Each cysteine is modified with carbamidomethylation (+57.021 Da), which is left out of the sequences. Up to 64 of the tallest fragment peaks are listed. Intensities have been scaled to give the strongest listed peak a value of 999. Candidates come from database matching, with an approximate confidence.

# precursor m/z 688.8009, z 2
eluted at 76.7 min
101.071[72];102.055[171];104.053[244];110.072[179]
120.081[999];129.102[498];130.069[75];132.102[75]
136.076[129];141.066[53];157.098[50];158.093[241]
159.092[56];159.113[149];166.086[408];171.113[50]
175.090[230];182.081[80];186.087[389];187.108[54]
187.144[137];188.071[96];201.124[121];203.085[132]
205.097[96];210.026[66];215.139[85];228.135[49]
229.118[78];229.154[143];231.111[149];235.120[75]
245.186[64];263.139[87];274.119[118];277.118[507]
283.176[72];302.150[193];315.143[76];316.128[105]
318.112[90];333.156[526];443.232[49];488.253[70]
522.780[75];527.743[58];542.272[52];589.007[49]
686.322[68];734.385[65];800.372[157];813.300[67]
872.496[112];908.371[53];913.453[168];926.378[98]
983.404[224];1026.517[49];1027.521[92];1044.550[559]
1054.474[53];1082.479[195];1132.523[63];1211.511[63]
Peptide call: MADCPHTIGVEF (0.99)
Chemical formula: C59H89N15O19S2 | Mass error: -2.0 ppm | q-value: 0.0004 | Source protein: Ras-related protein Rab-14 (RAB14, P61106) | Order not fixed by the main ion series: M1-A2, C4-T7
Marked peaks:
102.055: Imm-E
104.053: Imm-M
110.072: Imm-H
120.081: Imm-F
166.086: y1
175.090: a2
203.085: b2
277.118: y2-H2O
318.112: b3
813.300: b7
908.371: b8-H2O
926.378: b8
983.404: b9
1054.474: a10
1082.479: b10
1211.511: b11

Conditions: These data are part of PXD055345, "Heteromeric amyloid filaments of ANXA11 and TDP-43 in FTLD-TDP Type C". Source organism: Homo sapiens. The sample: material: prefrontal cortex, sarkosyl-insoluble filament extract; clinical group: FTLD-TDP type C; extract: sarkosyl-insoluble, chymotrypsin digest; fraction: 3. Enzyme: chymotrypsin. Mass spectrometer: Q Exactive Plus. Fragmentation method: HCD.